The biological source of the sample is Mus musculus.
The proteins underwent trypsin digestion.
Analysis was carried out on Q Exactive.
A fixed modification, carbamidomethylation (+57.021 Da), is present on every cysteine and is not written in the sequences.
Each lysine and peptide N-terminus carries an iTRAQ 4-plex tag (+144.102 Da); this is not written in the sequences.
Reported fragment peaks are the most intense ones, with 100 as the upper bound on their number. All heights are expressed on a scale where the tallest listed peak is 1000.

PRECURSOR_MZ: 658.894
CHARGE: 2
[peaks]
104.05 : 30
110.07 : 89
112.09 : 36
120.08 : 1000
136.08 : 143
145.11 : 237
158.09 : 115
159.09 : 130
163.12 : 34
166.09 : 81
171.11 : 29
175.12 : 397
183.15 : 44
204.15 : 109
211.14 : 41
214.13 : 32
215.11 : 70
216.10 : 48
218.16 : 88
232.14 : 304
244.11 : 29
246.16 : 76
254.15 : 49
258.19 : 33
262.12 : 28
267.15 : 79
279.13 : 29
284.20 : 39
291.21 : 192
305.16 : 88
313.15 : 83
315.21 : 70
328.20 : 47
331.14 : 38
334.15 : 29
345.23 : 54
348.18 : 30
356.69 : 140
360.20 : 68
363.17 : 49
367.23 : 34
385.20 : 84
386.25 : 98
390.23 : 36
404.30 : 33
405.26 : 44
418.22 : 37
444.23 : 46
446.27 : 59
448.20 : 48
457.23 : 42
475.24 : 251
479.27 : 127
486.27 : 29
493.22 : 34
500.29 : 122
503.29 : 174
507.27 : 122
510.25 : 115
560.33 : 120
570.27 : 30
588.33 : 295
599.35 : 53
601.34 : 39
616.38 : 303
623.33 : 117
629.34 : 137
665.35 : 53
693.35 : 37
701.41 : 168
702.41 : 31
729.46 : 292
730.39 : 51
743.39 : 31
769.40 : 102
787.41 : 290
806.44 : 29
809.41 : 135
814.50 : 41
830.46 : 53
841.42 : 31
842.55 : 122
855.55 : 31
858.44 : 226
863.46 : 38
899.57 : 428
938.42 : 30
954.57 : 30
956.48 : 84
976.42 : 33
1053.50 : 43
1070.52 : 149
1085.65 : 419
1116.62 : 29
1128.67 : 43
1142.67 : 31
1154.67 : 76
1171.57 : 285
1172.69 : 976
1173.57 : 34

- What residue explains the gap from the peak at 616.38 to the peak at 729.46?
  Between the peaks lies a gap of 113.08, matching leucine or isoleucine (L/I), for which the residue mass is 113.08.

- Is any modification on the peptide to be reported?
  No modification to report.

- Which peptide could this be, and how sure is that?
  SWGLILGTLGR (confidence 99%)

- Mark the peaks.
  175.12 is y1, 345.23 is y3, 446.27 is y4, 503.29 is y5, 616.38 is y6, 729.46 is y7, 842.55 is y8, 899.57 is y9, 232.14 is b1, 418.22 is b2, 475.24 is b3, 588.33 is b4, 701.41 is b5, 814.50 is b6, 1085.65 is b9, 1142.67 is b10, 158.09 is y1-NH3, 214.13 is y2-H2O, 215.11 is y2-NH3, 328.20 is y3-NH3, 486.27 is y5-NH3, 599.35 is y6-NH3, 457.23 is b3-H2O, 204.15 is a1, 390.23 is a2, 560.33 is a4, 284.20 is int(GLI), 112.09 is immonium R-NH3, 159.09 is immonium W, 145.11 is intact tag